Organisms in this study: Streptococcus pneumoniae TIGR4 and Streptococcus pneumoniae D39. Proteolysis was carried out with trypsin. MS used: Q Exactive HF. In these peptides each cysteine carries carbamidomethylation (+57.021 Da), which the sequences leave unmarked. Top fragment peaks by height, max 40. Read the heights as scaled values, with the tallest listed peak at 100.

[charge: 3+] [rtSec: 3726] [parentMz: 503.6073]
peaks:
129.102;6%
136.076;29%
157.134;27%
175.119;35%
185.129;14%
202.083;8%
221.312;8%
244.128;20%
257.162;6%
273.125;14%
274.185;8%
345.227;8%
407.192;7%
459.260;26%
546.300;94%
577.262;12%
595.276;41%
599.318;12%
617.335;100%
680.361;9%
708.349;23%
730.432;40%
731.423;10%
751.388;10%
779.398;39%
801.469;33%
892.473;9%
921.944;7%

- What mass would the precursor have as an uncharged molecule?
  Take the m/z, subtract 1.00728, multiply what remains by 3, and you get 1507.800 Da.

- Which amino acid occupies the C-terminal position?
  Arginine, R.

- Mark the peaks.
  Imm-Y	136.08
IA-28 internal	157.13
y1	175.12
IA internal	185.13
SN internal	202.08
b2	244.13
y2-17	257.16
y2	274.19
y3	345.23
y4	459.26
y5	546.30
b5-18	577.26
b5	595.28
y6-18	599.32
y6	617.34
a6	680.36
b6	708.35
y7	730.43
b7	779.40
y8	801.47
b8	892.47

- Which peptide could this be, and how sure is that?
  KDTSYIALASNAVR, secure, 99%

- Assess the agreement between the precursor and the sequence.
  Calculated m/z: 503.6071; error: +0.4 ppm.